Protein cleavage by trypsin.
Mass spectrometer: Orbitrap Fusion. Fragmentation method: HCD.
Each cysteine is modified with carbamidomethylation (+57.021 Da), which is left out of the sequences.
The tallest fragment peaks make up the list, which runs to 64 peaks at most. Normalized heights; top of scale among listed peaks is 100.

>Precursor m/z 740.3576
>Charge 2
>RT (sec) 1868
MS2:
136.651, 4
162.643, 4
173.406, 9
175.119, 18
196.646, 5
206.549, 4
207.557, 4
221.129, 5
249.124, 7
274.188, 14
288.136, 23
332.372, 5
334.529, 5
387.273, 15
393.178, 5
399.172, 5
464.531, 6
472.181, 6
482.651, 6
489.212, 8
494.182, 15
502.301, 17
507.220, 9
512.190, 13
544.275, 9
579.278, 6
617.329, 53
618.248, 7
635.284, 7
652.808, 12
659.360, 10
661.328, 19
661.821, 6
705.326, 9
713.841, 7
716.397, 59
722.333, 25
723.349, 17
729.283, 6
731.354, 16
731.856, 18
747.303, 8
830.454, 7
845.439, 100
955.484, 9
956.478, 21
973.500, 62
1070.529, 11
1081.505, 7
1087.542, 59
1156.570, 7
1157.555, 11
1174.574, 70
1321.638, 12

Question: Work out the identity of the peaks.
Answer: y1 175.12, int TF-28 221.13, int TF 249.12, y2 274.19, b3-18 288.14, y3 387.27, b4 393.18, b5-18 489.21, y4 502.30, b5 507.22, y9^2 544.28, y10-17^2 579.28, y5 617.33, b6-17 618.25, b6 635.28, y11-17^2 652.81, y11^2 661.33, y6 716.40, precursor-18^2 731.35, precursor-18^2+i 731.86, b7-17 747.30, y7 845.44, y8-18 955.48, y8-17 956.48, y8 973.50, y9 1087.54, y10-18 1156.57, y10-17 1157.56, y10 1174.57, y11 1321.64

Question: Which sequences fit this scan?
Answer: GTFSNQEVDDIVR
How sure: confident

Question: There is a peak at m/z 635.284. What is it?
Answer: m/z 635.284 is identified as b6, representing the first 6 residues (GTFSNQ), charge 1+.

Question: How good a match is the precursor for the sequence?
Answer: Since the calculated m/z is 740.3573, the error works out to +0.3 ppm.

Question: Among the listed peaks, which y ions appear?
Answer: y1, y2, y3, y4, y5, y6, y7, y8, y9, y10 and y11.

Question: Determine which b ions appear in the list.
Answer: b4, b5 and b6.